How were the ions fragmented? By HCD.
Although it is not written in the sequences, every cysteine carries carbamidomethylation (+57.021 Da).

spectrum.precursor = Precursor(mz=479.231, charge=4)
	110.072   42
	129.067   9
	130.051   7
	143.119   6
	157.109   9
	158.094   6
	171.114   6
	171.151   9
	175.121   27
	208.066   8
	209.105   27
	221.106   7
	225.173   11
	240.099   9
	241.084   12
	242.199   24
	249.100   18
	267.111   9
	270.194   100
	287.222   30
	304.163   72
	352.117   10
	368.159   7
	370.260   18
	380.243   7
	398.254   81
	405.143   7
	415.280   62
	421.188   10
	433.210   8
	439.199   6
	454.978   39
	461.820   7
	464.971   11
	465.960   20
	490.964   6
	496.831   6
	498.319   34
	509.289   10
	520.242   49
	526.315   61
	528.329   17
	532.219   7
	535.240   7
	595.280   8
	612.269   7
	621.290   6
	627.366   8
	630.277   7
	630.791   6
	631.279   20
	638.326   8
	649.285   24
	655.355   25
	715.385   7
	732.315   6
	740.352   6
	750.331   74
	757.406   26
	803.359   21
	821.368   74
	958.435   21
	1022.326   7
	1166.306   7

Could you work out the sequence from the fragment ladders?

Precursor m/z 479.231 at 4+ works out to 1912.895 Da neutral mass.

y series, C-terminal residue first, counted from water plus a proton (19.018):
y1 175.121: +156.103 = R
y2 304.163: +129.042 = E
y3 433.210: +129.047 = E
y4 520.242: +87.032 = S
y5 649.285: +129.043 = E
y6 750.331: +101.046 = T
y7 821.368: +71.037 = A
y8 958.435: +137.067 = H
From: last y ion; to: whole peptide (MH+); difference: 955.47 = a gap that this step does not resolve

The b series is read from the N-terminus and starts from a proton (1.007):
b2 270.194: +269.187 = possibly L/I + R
b3 398.254: +128.060 = Q
b4 526.315: +128.061 = Q
b5 655.355: +129.040 = E

Given the precursor mass, the b ion at 655.355 and the y ion at 958.435 break bonds that are 301.12 apart: possibly D + W

That gives [269.187]QQE[301.12]HATESEER; these steps do not settle the rest.

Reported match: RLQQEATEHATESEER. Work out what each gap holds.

The gap of 269.187 is RL, calculated 269.185.
The gap of 301.12 is ATE, calculated 301.127.
Peptide mass: 1912.887 Da (calculated).

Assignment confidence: near certain, 99%
Peaks accounted for: 110.07 is imm. H | 157.11 is y1-H2O | 158.09 is y1-NH3 | 175.12 is y1 | 209.11 is int HA | 242.20 is a2 | 249.10 is int EH-H2O | 267.11 is int EH | 270.19 is b2 | 304.16 is y2 | 368.16 is int TEH | 370.26 is a3 | 380.24 is b3-H2O | 398.25 is b3 | 433.21 is y3 | 439.20 is int ATEH | 498.32 is a4 | 509.29 is b4-NH3 | 520.24 is y4 | 526.32 is b4 | 535.24 is y9-H2O(2+) | 627.37 is a5 | 630.28 is y11(2+) | 631.28 is y5-H2O | 638.33 is b5-NH3 | 649.29 is y5 | 655.36 is b5 | 732.32 is y6-H2O | 750.33 is y6 | 803.36 is y7-H2O | 821.37 is y7 | 958.44 is y8